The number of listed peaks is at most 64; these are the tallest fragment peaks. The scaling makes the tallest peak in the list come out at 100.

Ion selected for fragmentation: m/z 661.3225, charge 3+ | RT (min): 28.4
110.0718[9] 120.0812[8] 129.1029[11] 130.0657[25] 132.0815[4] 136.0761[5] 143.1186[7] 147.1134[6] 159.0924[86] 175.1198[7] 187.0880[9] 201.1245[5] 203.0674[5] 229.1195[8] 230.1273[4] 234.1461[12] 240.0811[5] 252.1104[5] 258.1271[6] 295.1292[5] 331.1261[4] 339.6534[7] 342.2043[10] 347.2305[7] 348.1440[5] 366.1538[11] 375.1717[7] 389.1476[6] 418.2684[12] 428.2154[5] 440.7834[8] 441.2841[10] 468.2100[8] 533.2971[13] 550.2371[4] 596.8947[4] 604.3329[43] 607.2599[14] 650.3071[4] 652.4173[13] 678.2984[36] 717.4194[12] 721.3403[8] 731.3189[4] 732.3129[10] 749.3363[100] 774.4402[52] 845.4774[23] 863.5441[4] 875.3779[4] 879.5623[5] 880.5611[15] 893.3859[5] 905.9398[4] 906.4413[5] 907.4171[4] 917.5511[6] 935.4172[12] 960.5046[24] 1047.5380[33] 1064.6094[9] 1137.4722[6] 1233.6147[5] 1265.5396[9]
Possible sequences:
- HNNPSGAAWSDAGIADALSK (high)
Calculated monoisotopic mass: 1980.9290 Da
Mass error: +8.4 ppm
Cleavages seen: 17 of 19
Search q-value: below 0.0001
Protein match: Phosphoribosylaminoimidazolecarboxamide formyltransferase, putative (DVU_3206, Q726E7)
Position in protein: 208-227
Organism: Nitratidesulfovibrio vulgaris
Order taken from the database: H1-N2, P4-S5
Marked peaks:
147.11 y1
234.15 y2
347.23 y3
418.27 y4
533.30 y5
604.33 y6
717.42 y7
774.44 y8
845.48 y9
960.50 y10
1047.54 y11
1233.61 y12
252.11 b2
366.15 b3
550.24 b5
607.26 b6
678.30 b7
339.65 b7^2
749.34 b8
375.17 b8^2
935.42 b9
468.21 b9^2
1137.47 b11
1265.54 b13
129.10 y1-H2O
201.12 y4-NH3^2
348.14 b3-H2O
295.13 b6-H2O^2
731.32 b8-H2O
732.31 b8-NH3
650.31 a7
721.34 a8
907.42 a9
203.07 SD internal
258.13 AW internal
331.13 SDAG internal
389.15 WSD internal
110.07 immonium H
159.09 immonium W

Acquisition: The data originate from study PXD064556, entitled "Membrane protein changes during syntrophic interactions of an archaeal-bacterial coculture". Organisms in this study: Nitratidesulfovibrio vulgaris str. Hildenborough and Methanococcus maripaludis S2. Recorded for this sample: material: whole cells; medium: CCMA medium, anaerobic, 37 °C; time: stationary phase. Peptides were produced with trypsin as the protease. Data were collected with HCD fragmentation on Orbitrap Exploris 480.